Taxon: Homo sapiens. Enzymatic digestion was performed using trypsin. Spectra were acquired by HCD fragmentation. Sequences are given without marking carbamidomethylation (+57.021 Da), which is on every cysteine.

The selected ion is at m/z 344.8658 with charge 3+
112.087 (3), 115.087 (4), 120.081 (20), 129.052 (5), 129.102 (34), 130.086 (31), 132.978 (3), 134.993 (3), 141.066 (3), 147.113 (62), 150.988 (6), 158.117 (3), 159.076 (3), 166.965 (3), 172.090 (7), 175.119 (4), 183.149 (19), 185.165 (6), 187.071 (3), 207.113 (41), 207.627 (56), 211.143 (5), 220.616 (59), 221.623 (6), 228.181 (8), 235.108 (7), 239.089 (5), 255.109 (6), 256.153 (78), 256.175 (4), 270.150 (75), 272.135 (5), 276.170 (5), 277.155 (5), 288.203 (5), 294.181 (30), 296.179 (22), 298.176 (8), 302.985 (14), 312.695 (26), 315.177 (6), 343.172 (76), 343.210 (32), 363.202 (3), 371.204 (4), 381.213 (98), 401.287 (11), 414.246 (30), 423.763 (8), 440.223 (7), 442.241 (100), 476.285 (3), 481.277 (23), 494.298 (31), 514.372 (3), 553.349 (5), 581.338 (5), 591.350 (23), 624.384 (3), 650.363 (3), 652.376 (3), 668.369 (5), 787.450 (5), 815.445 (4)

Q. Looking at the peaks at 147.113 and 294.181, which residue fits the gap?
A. The separation is 147.068, consistent with phenylalanine (F) at residue mass 147.068.

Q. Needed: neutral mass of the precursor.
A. 1031.576 Da, the result of (m/z minus 1.00728) times 3.

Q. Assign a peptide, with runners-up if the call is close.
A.
#1 ADRVPISFK (0.99)

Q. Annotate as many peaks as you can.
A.
mz,ion
112.09,imm(R-17)
120.08,imm(F)
129.10,y1-18
130.09,y1-17
147.11,y1
159.08,a2
172.09,b3(2+)
183.15,internal-PI-28
187.07,b2
207.11,internal-SF-28
211.14,internal-PI
221.62,b4(2+)
228.18,internal-RV-28
235.11,internal-SF
256.18,internal-RV
270.15,b5(2+)
272.14,internal-DR
276.17,y2-18
277.16,y2-17
294.18,y2
296.18,y5(2+)
298.18,internal-PIS
315.18,a3
343.17,b3
363.20,y3-18
371.20,internal-DRV
381.21,y3
414.25,a4
423.76,y7(2+)
442.24,b4
476.29,y4-18
481.28,y8(2+)
494.30,y4
591.35,y5
624.38,a6
652.38,b6